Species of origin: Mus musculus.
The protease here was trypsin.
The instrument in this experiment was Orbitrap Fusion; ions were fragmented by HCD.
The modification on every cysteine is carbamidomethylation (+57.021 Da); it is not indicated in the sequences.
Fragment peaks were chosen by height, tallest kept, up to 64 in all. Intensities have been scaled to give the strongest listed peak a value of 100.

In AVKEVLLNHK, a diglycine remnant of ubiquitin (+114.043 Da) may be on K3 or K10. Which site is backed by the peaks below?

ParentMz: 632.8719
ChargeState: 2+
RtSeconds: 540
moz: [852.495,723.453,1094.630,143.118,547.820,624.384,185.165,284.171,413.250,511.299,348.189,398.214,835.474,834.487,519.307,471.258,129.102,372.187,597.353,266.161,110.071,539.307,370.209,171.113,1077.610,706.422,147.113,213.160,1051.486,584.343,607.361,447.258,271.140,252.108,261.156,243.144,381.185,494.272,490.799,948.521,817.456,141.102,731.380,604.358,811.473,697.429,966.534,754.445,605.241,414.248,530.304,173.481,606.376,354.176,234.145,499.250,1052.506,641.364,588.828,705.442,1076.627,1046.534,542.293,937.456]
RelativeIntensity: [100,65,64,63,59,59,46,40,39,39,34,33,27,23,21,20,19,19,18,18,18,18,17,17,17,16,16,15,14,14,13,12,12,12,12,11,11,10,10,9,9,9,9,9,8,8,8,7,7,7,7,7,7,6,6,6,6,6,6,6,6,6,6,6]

The peptide is AVK[GG]EVLLNHK; the site is K3. Fits K3, not K10: y5 at 624.384, y6 at 723.453 and y7 at 852.495.

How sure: 99%
Explained peaks: 110.071 (Imm-H) | 129.102 (y1-H2O) | 143.118 (a2) | 147.113 (y1) | 171.113 (b2) | 185.165 (int VL-CO) | 213.160 (int VL) | 252.108 (int NH) | 266.161 (y2-H2O) | 284.171 (y2) | 354.176 (int K[GG]E-H2O) | 372.187 (int K[GG]E) | 381.185 (y3-NH3) | 398.214 (y3) | 413.250 (b3) | 471.258 (int VK[GG]E) | 494.272 (y4-NH3) | 511.299 (y4) | 539.307 (y8-NH3++) | 542.293 (b4) | 547.820 (y8++) | 584.343 (int K[GG]EVL) | 597.353 (y9++) | 607.361 (y5-NH3) | 624.384 (y5) | 641.364 (b5) | 706.422 (y6-NH3) | 723.453 (y6) | 754.445 (b6) | 834.487 (y7-H2O) | 835.474 (y7-NH3) | 852.495 (y7) | 1076.627 (y8-H2O) | 1077.610 (y8-NH3) | 1094.630 (y8)